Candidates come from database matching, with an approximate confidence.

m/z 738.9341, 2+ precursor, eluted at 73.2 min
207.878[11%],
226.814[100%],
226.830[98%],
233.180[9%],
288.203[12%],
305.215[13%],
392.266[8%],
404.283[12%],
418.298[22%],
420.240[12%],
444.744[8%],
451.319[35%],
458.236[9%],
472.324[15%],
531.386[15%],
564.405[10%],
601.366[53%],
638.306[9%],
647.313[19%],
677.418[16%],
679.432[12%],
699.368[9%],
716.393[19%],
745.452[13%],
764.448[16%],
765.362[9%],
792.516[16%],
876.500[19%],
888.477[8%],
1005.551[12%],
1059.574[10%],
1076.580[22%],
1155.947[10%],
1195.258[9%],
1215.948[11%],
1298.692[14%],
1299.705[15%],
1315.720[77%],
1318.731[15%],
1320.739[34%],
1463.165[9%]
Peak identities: y2 +LR = 288.203, y4 +AI = 472.324, y5 +E = 601.366, y6 +D = 716.393, y9 +ITQ[Deamidated] = 1059.574, b1 +[TMTpro]-L = 418.298, b2 +I = 531.386, b5 +TQ[Deamidated]D = 876.500, b6 +E = 1005.551, b7 +A = 1076.580, y6-NH3 = 699.368, tag ion = 305.215
Putative IDs:
1. [TMTpro]-LITQ[Deamidated]DEAILR - almost certain
Modifications: a TMTpro tag on the N-terminus and deamidation on Q4
Formula: C59[13C]7H114N14[15N]2O21
Share of listed intensity explained: 26%
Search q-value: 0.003
From protein: Pyruvate, phosphate dikinase (ppdK, Q6MNT6)
Species: Bdellovibrio bacteriovorus
Neutral mass: 1475.854 Da
Residues the ladder does not order: T3-Q4, L9-R10

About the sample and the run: The peptides result from digestion with trypsin. Analysis was carried out on Orbitrap Fusion Lumos.